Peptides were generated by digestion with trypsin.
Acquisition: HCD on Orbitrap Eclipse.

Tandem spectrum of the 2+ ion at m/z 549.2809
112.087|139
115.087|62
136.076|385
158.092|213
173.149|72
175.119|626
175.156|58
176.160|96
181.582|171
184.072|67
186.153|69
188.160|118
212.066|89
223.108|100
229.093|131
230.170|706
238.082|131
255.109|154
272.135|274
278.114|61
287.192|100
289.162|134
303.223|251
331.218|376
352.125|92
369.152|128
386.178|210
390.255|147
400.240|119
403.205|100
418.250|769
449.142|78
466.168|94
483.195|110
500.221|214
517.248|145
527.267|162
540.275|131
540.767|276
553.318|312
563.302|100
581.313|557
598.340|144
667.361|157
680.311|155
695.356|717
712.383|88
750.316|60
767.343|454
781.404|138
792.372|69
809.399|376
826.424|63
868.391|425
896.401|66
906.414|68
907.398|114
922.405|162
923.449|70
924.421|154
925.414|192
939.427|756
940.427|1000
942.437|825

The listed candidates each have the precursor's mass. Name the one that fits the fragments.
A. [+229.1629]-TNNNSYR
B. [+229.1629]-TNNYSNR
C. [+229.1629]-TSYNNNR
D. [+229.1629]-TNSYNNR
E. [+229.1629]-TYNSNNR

The peptide is [+229.1629]-TSYNNNR (C). The b and y ions that match come to 4 for A, 6 for B, 12 for C, 8 for D and 8 for E.

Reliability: 99%
Fragment ions: 175.119 y1, 289.162 y2, 403.205 y3, 517.248 y4, 680.311 y5, 767.343 y6, 331.218 b1, 418.250 b2, 581.313 b3, 695.356 b4, 809.399 b5, 923.449 b6, 158.092 y1-NH3, 272.135 y2-NH3, 386.178 y3-NH3, 500.221 y4-NH3, 750.316 y6-NH3, 400.240 b2-H2O, 563.302 b3-H2O, 792.372 b5-NH3, 906.414 b6-NH3, 303.223 a1, 390.255 a2, 553.318 a3, 667.361 a4, 781.404 a5, 540.275 precursor-H2O^2, 540.767 precursor-NH3^2, 229.093 NN internal, 278.114 YN internal, 112.087 imm(R-NH3), 136.076 imm(Y), 230.170 tag ion